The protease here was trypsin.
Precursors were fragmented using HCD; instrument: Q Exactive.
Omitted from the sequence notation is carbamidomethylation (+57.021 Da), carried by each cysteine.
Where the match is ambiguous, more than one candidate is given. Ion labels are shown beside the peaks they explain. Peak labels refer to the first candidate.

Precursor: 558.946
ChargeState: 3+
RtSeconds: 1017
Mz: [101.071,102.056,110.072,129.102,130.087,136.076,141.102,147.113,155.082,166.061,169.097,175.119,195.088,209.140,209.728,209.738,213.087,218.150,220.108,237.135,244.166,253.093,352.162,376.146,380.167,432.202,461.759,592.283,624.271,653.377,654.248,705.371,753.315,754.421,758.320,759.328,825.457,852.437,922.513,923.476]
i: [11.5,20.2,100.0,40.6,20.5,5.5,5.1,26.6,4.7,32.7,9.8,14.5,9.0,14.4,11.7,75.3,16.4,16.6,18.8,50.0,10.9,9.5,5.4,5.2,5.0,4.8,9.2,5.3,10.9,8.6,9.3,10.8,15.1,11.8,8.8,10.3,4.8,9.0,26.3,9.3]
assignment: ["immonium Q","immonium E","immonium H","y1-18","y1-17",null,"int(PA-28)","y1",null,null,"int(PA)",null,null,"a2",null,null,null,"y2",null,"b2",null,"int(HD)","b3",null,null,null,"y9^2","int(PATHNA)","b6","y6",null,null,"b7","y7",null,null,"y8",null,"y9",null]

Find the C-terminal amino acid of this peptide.
Lysine (K).

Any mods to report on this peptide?
No, there is none to report.

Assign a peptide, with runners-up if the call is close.
VHDGSQEPATHNALAK
ID confidence: firm, 99%

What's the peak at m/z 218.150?
m/z 218.150 = y2; the last 2 residues (AK), charge 1+.

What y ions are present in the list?
y1, y2, y6, y7, y8 and y9.

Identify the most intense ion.
The identity of the m/z 110.072 peak is immonium H: the immonium ion of histidine.